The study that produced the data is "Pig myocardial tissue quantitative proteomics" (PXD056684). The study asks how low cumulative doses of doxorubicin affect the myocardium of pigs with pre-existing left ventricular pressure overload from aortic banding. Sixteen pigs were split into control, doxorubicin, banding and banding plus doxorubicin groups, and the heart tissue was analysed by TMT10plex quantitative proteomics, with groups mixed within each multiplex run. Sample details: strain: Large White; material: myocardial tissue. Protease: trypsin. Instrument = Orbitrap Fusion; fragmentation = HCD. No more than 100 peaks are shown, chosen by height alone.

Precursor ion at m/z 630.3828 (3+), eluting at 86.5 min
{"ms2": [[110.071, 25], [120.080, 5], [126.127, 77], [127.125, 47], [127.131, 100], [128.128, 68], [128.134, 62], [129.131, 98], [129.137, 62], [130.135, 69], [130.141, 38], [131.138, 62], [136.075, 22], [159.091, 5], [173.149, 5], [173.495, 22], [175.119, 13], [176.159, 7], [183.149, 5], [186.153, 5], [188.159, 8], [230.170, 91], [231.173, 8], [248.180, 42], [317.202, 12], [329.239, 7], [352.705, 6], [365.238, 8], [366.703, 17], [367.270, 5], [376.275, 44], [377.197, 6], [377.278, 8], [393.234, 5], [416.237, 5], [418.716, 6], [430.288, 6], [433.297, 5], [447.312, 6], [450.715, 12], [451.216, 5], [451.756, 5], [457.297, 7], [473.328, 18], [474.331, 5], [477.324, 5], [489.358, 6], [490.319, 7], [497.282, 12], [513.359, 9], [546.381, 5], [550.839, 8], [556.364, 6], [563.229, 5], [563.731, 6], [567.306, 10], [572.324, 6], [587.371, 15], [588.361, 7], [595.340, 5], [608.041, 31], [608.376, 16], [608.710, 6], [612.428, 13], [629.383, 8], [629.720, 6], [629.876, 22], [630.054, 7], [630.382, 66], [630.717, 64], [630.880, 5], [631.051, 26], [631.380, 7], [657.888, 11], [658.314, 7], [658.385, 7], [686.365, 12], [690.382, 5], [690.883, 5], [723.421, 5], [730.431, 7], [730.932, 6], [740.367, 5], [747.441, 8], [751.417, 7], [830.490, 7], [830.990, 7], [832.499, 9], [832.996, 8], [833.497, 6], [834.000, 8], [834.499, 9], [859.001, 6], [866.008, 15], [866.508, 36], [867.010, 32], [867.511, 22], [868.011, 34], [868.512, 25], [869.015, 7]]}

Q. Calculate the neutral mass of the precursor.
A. 1888.127 Da = 3 × (m/z − 1.00728).

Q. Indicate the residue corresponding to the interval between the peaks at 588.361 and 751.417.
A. Observed difference: 163.056. Matching residue: tyrosine (Y). Residue mass: 163.063.

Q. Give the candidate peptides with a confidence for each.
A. [+229.1629]-SITGYYLEK[+229.1629]K[+229.1629] (99%)

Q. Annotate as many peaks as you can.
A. 126.127 = tag reporter | 127.125 = tag reporter | 127.131 = tag reporter | 128.128 = tag reporter | 128.134 = tag reporter | 129.131 = tag reporter | 129.137 = tag reporter | 130.135 = tag reporter | 130.141 = tag reporter | 131.138 = tag reporter | 136.075 = immonium Y | 230.170 = whole tag | 231.173 = whole tag isotope | 317.202 = b1 | 367.270 = y2++ | 376.275 = y1 | 377.278 = y1 isotope | 430.288 = b2 | 588.361 = b4 | 630.382 = precursor+++ | 630.717 = precursor+++ isotope | 631.051 = precursor+++ 2nd isotope | 631.380 = precursor+++ 3rd isotope | 723.421 = a5 | 730.431 = y8++ | 730.932 = y8++ isotope | 751.417 = b5